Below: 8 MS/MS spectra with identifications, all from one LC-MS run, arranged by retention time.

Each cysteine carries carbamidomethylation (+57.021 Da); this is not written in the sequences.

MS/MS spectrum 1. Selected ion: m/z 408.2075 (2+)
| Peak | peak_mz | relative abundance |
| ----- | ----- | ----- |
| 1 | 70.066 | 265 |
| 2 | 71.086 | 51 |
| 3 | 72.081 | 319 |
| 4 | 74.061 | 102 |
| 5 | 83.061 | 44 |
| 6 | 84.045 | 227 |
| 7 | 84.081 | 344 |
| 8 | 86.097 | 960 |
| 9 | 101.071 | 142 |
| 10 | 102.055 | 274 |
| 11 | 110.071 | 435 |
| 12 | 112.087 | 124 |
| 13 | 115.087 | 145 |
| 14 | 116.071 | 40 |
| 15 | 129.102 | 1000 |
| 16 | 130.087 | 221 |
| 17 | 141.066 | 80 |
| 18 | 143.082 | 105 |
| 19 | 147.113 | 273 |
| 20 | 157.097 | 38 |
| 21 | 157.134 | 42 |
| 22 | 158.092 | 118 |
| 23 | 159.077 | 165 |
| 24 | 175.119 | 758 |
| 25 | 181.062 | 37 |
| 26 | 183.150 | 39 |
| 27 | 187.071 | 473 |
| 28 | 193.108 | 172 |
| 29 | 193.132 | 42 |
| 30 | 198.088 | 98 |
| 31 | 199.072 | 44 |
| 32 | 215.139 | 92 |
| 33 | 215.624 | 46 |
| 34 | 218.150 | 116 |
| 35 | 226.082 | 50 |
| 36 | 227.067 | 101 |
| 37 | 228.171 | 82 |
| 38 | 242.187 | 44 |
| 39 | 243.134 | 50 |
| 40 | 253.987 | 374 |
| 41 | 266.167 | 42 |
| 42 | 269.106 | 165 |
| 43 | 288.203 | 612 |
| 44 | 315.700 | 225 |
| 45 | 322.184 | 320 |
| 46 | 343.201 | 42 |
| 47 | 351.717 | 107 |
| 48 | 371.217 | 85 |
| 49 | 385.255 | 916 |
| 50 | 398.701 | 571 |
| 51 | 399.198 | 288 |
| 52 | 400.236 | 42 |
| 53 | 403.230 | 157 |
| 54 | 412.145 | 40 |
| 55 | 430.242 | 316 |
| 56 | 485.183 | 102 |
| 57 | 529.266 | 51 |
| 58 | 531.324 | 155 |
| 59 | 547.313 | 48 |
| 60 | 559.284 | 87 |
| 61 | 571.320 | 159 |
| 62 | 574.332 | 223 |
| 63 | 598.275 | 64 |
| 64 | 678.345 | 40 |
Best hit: HMSELAK
Match confidence: high, 95%
Theoretical neutral mass: 814.4007 Da | Mass error: -0.3 ppm | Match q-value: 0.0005
Peak labels: y1 = 147.113, y2 = 218.150, y5 = 547.313, y6 = 678.345, b2 = 269.106, b4 = 485.183, b5 = 598.275, y1-18 = 129.102, y1-17 = 130.087, prec-18^2 = 399.198, E-18 immonium = 84.045, K-17 immonium = 84.081, L/I immonium = 86.097, E immonium = 102.055, H immonium = 110.071

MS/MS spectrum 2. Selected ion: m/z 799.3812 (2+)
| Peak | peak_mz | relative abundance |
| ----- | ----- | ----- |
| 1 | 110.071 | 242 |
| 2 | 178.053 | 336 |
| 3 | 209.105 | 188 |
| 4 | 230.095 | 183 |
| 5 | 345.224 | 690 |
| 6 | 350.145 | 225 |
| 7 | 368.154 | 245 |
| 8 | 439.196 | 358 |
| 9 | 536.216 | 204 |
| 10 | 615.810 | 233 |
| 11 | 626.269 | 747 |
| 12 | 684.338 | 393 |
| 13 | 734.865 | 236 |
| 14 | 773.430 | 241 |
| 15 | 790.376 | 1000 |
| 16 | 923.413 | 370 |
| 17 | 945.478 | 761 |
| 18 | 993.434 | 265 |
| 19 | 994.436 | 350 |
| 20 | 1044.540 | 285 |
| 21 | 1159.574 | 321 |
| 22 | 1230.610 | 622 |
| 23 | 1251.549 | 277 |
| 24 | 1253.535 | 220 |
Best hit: ETHADVGDKANDGLR
Match confidence: very high, 99%
Theoretical neutral mass: 1596.7492 Da | Mass error: -0.9 ppm | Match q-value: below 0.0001 | Taxon: Pseudomonas aeruginosa
Peak labels: y3 = 345.224, y7 = 773.430, y9 = 945.478, y10 = 1044.540, y11 = 1159.574, y12 = 1230.610, y12^2 = 615.810, y13^2 = 684.338, y14^2 = 734.865, b3 = 368.154, b4 = 439.196, b12 = 1253.535, b3-18 = 350.145, b5-18 = 536.216, prec-18^2 = 790.376, HA internal = 209.105, H immonium = 110.071

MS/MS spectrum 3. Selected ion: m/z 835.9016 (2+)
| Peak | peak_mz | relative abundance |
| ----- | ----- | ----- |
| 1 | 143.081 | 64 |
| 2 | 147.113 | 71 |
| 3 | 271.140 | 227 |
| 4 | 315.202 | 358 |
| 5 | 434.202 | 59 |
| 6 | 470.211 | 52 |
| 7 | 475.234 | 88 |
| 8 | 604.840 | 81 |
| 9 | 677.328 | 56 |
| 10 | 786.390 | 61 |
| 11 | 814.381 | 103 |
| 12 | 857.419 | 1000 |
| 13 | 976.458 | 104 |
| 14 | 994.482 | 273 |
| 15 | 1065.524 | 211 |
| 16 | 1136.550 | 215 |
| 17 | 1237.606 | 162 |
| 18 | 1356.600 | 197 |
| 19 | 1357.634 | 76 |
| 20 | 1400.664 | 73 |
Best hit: AAQYTAAHPGEVCPAK
Match confidence: very high, 99%
Theoretical neutral mass: 1669.7882 Da | Mass error: +0.2 ppm | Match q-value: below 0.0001 | Taxon: Pseudomonas aeruginosa
Peak labels: y1 = 147.113, y3 = 315.202, y4 = 475.234, y8 = 857.419, y9 = 994.482, y10 = 1065.524, y11 = 1136.550, y12 = 1237.606, y13 = 1400.664, b2 = 143.081, b3 = 271.140, b4 = 434.202, b7 = 677.328, b8 = 814.381, b13 = 1356.600, y9-18 = 976.458, a8 = 786.390

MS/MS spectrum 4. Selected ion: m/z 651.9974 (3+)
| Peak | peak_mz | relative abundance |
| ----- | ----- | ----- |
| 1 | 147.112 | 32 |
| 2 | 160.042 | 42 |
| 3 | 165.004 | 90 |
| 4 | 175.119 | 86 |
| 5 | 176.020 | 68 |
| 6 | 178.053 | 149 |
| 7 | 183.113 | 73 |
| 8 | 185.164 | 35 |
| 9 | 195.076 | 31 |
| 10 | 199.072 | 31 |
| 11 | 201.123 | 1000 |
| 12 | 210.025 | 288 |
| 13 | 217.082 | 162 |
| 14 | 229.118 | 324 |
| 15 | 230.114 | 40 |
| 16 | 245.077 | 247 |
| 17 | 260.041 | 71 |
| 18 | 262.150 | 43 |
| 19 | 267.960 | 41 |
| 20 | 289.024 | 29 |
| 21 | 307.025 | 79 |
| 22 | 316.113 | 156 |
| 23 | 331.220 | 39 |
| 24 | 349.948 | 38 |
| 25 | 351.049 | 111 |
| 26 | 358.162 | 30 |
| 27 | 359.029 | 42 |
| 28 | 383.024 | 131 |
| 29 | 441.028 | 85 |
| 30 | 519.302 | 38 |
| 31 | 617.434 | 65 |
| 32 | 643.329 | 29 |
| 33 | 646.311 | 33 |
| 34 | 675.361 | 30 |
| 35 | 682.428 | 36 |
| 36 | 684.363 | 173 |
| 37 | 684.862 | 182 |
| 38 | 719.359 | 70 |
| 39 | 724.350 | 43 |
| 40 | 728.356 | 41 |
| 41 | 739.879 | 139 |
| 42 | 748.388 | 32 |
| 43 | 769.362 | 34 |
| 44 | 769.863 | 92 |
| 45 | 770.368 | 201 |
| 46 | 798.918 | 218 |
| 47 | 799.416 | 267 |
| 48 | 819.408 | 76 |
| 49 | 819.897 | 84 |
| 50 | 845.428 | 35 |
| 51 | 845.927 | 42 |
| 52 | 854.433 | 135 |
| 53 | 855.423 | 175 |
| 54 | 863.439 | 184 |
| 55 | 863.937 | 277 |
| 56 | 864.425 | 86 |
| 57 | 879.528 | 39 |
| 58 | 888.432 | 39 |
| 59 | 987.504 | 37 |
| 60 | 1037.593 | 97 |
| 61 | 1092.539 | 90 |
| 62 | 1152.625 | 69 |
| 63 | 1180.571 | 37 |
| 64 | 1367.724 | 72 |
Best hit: DLETQSQDGTFDKLTKK
Match confidence: very high, 99%
Theoretical neutral mass: 1952.9691 Da | Mass error: +0.6 ppm | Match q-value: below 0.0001 | Taxon: Pseudomonas aeruginosa
Peak labels: y1 = 147.112, y5 = 617.434, y7 = 879.528, y9 = 1037.593, y9^2 = 519.302, y10 = 1152.625, y12 = 1367.724, y12^2 = 684.363, y13^2 = 748.388, y14^2 = 798.918, y15^2 = 863.439, b2 = 229.118, b3 = 358.162, y12-18^2 = 675.361, y13-17^2 = 739.879, y15-18^2 = 854.433, a2 = 201.123, prec-17^3 = 646.311, y12^2 isotope = 684.862, y14^2 isotope = 799.416, y15^2 isotope = 863.937

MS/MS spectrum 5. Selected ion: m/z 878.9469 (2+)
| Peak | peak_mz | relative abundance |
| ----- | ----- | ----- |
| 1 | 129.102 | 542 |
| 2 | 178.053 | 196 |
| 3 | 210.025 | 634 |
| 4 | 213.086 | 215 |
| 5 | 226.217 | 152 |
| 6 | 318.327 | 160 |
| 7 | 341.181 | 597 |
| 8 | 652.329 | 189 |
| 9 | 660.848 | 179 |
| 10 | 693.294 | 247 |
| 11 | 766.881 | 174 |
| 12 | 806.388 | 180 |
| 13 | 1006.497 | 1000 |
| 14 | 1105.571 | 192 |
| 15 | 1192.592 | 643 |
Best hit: (pyro)-QLPDKSVSLLDTACAR
Match confidence: high, 90%
Theoretical neutral mass: 1755.8825 Da | Mass error: -1.9 ppm | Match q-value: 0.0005 | Taxon: Pseudomonas aeruginosa
Peak labels: y6 = 693.294, y7 = 806.388, y9 = 1006.497, y10 = 1105.571, y11 = 1192.592, y12^2 = 660.848, y14^2 = 766.881, b6 = 652.329, PD internal = 213.086, PDK internal = 341.181

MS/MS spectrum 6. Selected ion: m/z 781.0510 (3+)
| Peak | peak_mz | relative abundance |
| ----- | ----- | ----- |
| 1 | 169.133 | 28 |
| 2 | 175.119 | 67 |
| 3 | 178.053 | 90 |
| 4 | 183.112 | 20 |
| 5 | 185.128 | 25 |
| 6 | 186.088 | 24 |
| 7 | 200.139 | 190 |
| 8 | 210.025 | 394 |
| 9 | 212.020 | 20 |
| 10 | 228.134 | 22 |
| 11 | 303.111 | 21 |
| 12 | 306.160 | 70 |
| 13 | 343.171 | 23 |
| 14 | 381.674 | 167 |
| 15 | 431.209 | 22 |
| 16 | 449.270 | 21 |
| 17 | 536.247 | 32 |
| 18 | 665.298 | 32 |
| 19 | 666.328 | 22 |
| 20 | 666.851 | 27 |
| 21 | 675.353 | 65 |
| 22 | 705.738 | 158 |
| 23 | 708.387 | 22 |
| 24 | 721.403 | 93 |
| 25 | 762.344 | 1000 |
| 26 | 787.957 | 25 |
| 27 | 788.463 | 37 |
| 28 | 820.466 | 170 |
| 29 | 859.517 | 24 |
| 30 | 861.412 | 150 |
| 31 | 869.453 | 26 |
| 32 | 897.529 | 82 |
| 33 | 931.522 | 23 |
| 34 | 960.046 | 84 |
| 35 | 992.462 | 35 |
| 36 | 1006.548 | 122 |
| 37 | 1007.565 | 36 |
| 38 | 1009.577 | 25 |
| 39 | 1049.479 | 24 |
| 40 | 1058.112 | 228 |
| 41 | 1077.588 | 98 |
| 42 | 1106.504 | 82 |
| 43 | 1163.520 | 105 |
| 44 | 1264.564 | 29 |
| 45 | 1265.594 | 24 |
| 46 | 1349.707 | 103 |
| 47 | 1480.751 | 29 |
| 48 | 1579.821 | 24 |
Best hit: LANATHLVWATGGGMVPETEMR
Match confidence: very high, 99%
Theoretical neutral mass: 2340.1355 Da | Mass error: -1.8 ppm | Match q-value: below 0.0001 | Taxon: Pseudomonas aeruginosa
Peak labels: y1 = 175.119, y2 = 306.160, y4 = 536.247, y5 = 665.298, y6 = 762.344, y6^2 = 381.674, y7 = 861.412, y7^2 = 431.209, y8 = 992.462, y9 = 1049.479, y10 = 1106.504, y11 = 1163.520, y12 = 1264.564, b2 = 185.128, b7 = 721.403, b8 = 820.466, b9 = 1006.548, b10 = 1077.588, b14 = 1349.707, b14^2 = 675.353, b15 = 1480.751, b16 = 1579.821, b14-17^2 = 666.851, AN internal = 186.088, GGGM internal = 303.111

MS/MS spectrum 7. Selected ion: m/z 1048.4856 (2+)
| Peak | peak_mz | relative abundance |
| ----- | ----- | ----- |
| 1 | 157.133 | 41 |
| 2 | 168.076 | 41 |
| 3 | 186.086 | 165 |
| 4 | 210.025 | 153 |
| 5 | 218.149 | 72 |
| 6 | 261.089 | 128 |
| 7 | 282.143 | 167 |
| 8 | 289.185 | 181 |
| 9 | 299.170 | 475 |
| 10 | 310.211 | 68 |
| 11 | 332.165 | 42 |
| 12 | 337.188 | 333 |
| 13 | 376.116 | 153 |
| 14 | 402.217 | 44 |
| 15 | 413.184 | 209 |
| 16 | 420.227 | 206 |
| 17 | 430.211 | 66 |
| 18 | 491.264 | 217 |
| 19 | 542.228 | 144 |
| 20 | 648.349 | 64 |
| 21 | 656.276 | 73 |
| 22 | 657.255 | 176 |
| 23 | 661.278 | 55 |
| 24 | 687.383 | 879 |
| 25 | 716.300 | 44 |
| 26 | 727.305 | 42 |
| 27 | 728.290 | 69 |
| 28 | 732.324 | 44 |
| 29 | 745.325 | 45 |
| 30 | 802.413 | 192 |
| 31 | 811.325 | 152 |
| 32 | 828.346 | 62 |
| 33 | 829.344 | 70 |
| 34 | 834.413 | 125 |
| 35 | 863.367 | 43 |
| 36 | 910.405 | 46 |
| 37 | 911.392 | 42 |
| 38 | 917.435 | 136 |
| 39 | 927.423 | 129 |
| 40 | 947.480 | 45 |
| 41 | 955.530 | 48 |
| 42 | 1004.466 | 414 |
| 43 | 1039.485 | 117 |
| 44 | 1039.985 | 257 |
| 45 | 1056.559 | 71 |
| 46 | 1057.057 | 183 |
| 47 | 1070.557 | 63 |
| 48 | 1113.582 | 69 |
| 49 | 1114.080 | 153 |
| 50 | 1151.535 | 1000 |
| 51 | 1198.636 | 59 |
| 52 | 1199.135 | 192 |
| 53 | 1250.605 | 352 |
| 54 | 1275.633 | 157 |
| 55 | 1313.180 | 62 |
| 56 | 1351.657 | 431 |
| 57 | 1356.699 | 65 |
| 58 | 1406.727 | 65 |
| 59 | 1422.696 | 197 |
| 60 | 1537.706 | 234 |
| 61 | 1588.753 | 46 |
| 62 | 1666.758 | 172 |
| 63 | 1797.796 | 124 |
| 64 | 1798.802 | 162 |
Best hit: QGLMEDATVFSDDPVAMAAK
Match confidence: very high, 99%
Theoretical neutral mass: 2094.9602 Da | Mass error: -1.7 ppm | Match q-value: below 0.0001 | Taxon: Pseudomonas aeruginosa
Peak labels: y2 = 218.149, y3 = 289.185, y4 = 420.227, y5 = 491.264, y7 = 687.383, y8 = 802.413, y9 = 917.435, y10 = 1004.466, y11 = 1151.535, y12 = 1250.605, y13 = 1351.657, y14 = 1422.696, y15 = 1537.706, y16 = 1666.758, y17 = 1797.796, b2 = 186.086, b3 = 299.170, b4 = 430.211, b7 = 745.325, y4-18 = 402.217, b2-18 = 168.076, b3-17 = 282.143, b4-17 = 413.184, b5-17 = 542.228, b6-18 = 656.276, b6-17 = 657.255, b7-18 = 727.305, b7-17 = 728.290, b8-18 = 828.346, b8-17 = 829.344, b9-18 = 927.423, prec-18^2 = 1039.485, ME internal = 261.089, MED internal = 376.116, prec-18^2 isotope = 1039.985, y17 isotope = 1798.802

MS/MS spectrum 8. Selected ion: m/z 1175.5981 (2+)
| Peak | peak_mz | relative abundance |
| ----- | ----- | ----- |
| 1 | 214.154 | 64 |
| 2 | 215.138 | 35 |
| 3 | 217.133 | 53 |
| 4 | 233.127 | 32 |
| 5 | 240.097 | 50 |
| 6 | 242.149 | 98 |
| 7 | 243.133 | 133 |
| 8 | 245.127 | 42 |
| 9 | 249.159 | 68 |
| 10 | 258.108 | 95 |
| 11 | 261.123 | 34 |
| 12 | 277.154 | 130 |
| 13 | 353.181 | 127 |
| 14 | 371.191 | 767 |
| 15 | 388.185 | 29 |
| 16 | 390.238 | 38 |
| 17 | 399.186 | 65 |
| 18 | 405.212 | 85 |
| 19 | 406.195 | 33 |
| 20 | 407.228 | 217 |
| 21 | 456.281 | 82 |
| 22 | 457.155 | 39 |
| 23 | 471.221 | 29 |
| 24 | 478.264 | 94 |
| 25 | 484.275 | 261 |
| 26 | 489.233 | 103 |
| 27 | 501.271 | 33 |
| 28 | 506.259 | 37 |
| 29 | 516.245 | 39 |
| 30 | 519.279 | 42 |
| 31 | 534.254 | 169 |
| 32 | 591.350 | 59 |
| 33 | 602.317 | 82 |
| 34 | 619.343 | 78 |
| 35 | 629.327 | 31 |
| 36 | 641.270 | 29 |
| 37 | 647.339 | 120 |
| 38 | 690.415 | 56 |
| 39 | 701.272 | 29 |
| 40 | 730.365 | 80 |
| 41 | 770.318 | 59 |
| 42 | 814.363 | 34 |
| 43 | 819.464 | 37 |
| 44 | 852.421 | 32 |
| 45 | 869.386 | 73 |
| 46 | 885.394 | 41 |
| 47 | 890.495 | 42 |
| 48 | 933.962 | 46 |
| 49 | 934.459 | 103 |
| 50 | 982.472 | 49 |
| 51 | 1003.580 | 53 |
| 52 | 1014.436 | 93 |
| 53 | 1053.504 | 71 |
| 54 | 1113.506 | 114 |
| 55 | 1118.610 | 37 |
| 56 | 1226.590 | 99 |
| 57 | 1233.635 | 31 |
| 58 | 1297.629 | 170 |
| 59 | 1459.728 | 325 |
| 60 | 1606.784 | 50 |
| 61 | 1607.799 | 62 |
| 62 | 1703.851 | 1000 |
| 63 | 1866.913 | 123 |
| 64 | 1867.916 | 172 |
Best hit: IEQLYPFPEDDLAEVLAPYK
Match confidence: very high, 99%
Theoretical neutral mass: 2349.1780 Da | Mass error: +1.5 ppm | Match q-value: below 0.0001 | Taxon: Pseudomonas aeruginosa
Peak labels: y3 = 407.228, y4 = 478.264, y5 = 591.350, y6 = 690.415, y7 = 819.464, y8 = 890.495, y9 = 1003.580, y10 = 1118.610, y11 = 1233.635, y13 = 1459.728, y13^2 = 730.365, y14 = 1606.784, y15 = 1703.851, y15^2 = 852.421, y16 = 1866.913, y16^2 = 933.962, b2 = 243.133, b3 = 371.191, b4 = 484.275, b5 = 647.339, b3-18 = 353.181, b5-18 = 629.327, a2 = 215.138, a4 = 456.281, a5 = 619.343, QL-28 internal = 214.154, PF-28 internal = 217.133, YP-28 internal = 233.127, EQ-18 internal = 240.097, QL internal = 242.149, PF internal = 245.127, LY-28 internal = 249.159, EQ internal = 258.108, YP internal = 261.123, LY internal = 277.154, QLY internal = 405.212, PEDD internal = 457.155, PFPE internal = 471.221, EQLY internal = 534.254, PFPEDD internal = 701.272, y14 isotope = 1607.799, y16 isotope = 1867.916

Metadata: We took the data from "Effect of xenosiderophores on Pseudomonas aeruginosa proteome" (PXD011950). The sample comes from Pseudomonas aeruginosa PAO1. Sample conditions: strain: PAO1; material: cell lysate; medium: iron-starvation medium. Digestion of the proteins employed trypsin. Recorded on Q Exactive.